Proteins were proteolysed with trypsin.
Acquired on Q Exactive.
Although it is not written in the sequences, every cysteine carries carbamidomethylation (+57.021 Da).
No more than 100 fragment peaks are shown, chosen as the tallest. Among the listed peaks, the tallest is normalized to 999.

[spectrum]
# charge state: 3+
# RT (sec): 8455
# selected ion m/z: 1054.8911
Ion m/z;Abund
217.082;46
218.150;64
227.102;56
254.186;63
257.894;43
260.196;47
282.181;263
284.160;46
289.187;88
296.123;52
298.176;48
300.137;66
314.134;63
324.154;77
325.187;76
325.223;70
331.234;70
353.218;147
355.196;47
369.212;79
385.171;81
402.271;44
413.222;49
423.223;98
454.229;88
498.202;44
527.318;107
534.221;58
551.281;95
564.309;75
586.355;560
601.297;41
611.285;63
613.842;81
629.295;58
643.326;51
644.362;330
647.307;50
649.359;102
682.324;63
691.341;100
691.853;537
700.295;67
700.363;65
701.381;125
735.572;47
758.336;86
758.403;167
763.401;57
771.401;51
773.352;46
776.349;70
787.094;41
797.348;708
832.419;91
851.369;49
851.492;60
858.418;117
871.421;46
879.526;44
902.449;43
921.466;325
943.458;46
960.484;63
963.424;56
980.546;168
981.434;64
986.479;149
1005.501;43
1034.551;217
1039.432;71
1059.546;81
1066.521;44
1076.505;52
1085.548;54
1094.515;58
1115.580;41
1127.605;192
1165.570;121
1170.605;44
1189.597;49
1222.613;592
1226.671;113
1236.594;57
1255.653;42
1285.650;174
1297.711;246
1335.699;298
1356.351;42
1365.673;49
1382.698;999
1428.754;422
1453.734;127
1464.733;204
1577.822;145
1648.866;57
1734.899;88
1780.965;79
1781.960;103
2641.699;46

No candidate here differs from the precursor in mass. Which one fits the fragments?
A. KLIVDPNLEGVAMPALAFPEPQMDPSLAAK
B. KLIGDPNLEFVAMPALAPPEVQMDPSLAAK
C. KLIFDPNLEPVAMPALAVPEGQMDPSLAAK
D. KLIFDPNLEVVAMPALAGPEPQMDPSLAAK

B

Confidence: very high, 99%
Marked peaks: 218.150: y2 +AK; 289.187: y3 +A; 402.271: y4 +L; 586.355: y6 +PS; 701.381: y7 +D; 832.419: y8 +M; 960.484: y9 +Q; 1059.546: y10 +V; 1285.650: y12 +PE; 643.326: y12(2+); 1382.698: y13 +P; 691.853: y13(2+); 1453.734: y14 +A; 1734.899: y17 +PAL; 527.318: b5; 851.492: b8 +PNL; 980.546: b9 +E; 1127.605: b10 +F; 564.309: b10(2+); 1226.671: b11 +V; 613.842: b11(2+); 1297.711: b12 +A; 649.359: b12(2+); 1428.754: b13 +M; 763.401: b14(2+) +P; 1780.965: b17 +ALA; 943.458: y9-NH3; 1365.673: y13-NH3; 1464.733: b28-NH3(2+); 227.102: PE internal; 282.181: PAL internal; 298.176: PSL internal; 300.137: AMP internal; 324.154: PPE internal; 325.187: PNL internal; 353.218: PALA internal; 369.212: PSLA internal; 413.222: MPAL internal; 423.223: PPEV internal; 454.229: PNLE internal; 551.281: PPEVQ internal; 601.297: PNLEF internal; 682.324: PPEVQM internal; 700.295: PEVQMD internal; 700.363: PNLEFV internal; 1781.960: b17 13C